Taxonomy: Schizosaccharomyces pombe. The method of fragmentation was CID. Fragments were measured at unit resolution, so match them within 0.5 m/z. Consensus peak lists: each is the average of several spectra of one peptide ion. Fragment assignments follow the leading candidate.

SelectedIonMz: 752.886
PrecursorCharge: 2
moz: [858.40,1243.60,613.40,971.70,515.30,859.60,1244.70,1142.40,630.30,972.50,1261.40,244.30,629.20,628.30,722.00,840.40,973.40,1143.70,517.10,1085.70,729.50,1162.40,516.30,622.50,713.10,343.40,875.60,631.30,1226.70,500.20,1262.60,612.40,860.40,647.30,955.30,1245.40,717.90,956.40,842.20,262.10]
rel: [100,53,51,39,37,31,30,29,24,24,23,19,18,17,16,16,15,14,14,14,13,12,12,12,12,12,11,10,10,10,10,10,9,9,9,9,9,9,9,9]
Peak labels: 244.30: y2 +PK, 343.40: y3 +V, 515.30: y5 +GD, 628.30: y6 +L, 729.50: y7 +T, 858.40: y8 +E, 971.70: y9 +I, 1085.70: y10 +N, 1142.40: y11 +G, 1243.60: y12 +T, 622.50: y12^2+, 262.10: b2 +FN, 647.30: b6, 1162.40: b11, 1261.40: b12 +V, 840.40: y8-H2O, 613.40: y12-H2O^2+, 517.10: b5-NH3, 629.20: b6-H2O, 630.30: b6-NH3, 631.30: b6-NH3 iso1, 859.60: y8 iso1, 1244.70: y12 iso1, 1262.60: b12 iso1
Top candidate: FNTGNIETLGDVPK - 99%
Modifications: none; Molecular formula: C66H105N17O23; Share of listed intensity explained: 76%; Bond coverage: 10 of 13; Taxon: Schizosaccharomyces pombe; Residues whose order the peaks leave open: F1-N2, G10-D11, P13-K14